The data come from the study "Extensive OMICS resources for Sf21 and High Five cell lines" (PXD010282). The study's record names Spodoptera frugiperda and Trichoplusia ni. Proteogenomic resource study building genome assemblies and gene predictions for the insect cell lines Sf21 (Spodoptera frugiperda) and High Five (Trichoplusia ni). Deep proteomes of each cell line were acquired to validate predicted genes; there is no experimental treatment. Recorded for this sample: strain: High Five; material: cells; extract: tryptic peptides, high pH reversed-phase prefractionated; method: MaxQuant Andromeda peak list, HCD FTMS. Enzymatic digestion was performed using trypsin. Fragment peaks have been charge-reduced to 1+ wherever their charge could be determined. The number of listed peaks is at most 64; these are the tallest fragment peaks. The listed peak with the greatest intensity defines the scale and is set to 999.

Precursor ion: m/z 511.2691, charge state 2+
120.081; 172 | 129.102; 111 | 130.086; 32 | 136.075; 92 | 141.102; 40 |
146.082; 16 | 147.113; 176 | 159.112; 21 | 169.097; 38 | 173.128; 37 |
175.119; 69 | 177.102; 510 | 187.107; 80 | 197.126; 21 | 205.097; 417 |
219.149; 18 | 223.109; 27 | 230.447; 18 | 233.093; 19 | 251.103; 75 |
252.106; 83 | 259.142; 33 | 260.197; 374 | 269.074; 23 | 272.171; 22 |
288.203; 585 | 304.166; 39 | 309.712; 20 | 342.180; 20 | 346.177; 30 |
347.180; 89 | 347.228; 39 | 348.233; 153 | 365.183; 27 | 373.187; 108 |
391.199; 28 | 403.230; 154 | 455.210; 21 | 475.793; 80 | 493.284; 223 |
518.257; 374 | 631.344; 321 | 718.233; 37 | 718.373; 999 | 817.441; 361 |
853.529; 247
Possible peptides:
1) GFVSIN[Deamidated]DIR | 0.99
PTMs: deamidation on N6 | Calculated monoisotopic mass: 1020.5240 Da | Explained intensity: 66% | Backbone bonds with an ion: 7 of 8 | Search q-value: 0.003 | Order taken from the database: G1-F2
Fragment assignments: y1 at 175.12 | y2 at 288.20 | y3 at 403.23 | y4 at 518.26 | y5 at 631.34 | y6 at 718.37 | y7 at 817.44 | b2 at 205.10 | b3 at 304.17 | b4 at 391.20 | b4-H2O at 373.19 | a2 at 177.10 | int VS-CO at 159.11 | int VS-H2O at 169.10 | int VS at 187.11 | Imm-F at 120.08